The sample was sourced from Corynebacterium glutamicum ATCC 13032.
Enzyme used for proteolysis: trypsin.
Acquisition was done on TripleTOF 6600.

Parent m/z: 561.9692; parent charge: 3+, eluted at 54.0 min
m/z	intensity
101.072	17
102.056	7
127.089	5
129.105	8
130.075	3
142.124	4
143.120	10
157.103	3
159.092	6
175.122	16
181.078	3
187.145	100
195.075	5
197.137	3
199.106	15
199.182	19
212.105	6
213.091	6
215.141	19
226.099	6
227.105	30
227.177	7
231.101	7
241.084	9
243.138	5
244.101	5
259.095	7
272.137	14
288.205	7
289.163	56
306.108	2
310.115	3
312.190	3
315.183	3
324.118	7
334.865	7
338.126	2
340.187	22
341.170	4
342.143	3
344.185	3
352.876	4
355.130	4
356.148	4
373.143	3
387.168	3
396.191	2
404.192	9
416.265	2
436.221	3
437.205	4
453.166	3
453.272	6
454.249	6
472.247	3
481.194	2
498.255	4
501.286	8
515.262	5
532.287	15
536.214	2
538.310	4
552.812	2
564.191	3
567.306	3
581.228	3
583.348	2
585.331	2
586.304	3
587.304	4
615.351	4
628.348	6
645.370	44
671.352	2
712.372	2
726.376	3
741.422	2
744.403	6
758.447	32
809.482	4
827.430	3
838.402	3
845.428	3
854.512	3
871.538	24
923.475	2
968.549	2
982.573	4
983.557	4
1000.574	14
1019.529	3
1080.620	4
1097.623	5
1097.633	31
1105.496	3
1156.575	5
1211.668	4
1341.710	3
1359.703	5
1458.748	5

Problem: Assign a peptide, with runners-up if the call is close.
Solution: TLEENPELILKDNR (0.99)

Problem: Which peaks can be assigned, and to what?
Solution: 102.056 [immonium E]; 175.122 [y1]; 187.145 [a2]; 199.106 [internal PE-CO]; 199.182 [internal LI-CO]; 212.105 [internal NP]; 215.141 [b2]; 227.105 [internal PE]; 227.177 [internal LI]; 241.084 [internal EE-H2O]; 259.095 [internal EE]; 272.137 [y2-NH3]; 289.163 [y2]; 340.187 [internal PEL]; 344.185 [b3]; 387.168 [y3-NH3]; 404.192 [y3]; 453.272 [internal PELI]; 515.262 [y4-NH3]; 532.287 [y4]; 628.348 [y5-NH3]; 645.370 [y5]; 726.376 [y12-H2O^2]; 741.422 [y6-NH3]; 758.447 [y6]; 854.512 [y7-NH3]; 871.538 [y7]; 982.573 [y8-H2O]; 983.557 [y8-NH3]; 1000.574 [y8]; 1080.620 [y9-NH3]; 1097.633 [y9]; 1211.668 [y10]

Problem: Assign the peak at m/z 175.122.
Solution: Ion: y1. m/z: 175.122. Corresponds to the last residue (R), charge 1+.

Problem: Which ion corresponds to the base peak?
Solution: The signal at m/z 187.145 is annotated a2: the first 2 residues (TL), charge 1+, minus CO.